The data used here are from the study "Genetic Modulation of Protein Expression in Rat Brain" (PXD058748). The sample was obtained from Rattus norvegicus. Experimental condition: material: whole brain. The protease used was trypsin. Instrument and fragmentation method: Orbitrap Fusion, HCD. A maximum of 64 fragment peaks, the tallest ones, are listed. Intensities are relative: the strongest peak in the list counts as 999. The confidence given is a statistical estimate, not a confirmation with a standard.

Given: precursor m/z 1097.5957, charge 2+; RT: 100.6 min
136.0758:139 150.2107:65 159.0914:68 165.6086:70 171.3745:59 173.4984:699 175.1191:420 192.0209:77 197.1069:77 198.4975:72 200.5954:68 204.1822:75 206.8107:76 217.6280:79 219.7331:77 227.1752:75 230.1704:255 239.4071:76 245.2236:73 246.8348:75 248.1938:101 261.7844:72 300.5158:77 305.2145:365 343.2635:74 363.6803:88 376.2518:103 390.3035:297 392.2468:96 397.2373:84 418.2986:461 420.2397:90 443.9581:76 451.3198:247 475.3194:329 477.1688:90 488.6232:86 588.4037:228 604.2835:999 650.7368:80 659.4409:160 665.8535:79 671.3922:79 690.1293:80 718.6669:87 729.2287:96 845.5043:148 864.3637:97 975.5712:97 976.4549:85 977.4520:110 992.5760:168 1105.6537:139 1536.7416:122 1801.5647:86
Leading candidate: [TMTpro]-LGLAGEFLLLGSDGWADR
Probability correct: 99%
Modified residues: a TMTpro tag on the N-terminus
Chemical formula: C94[13C]7H157N23[15N]2O29
Calculated monoisotopic mass: 2193.1755 Da
Error: +0.6 ppm
Backbone bonds with an ion: 10 of 17
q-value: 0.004
Organism: Rattus norvegicus
Order not shown by the fragments: G5-E6, L10-D13, G14-D17
Peak assignments: 159.09 W immonium, 175.12 y1, 227.18 int(LL), 305.21 whole tag, 390.30 a1, 418.30 b1, 475.32 b2, 588.40 b3, 604.28 y5, 659.44 b4, 845.50 b6, 976.45 y9, 992.58 b7, 1105.65 b8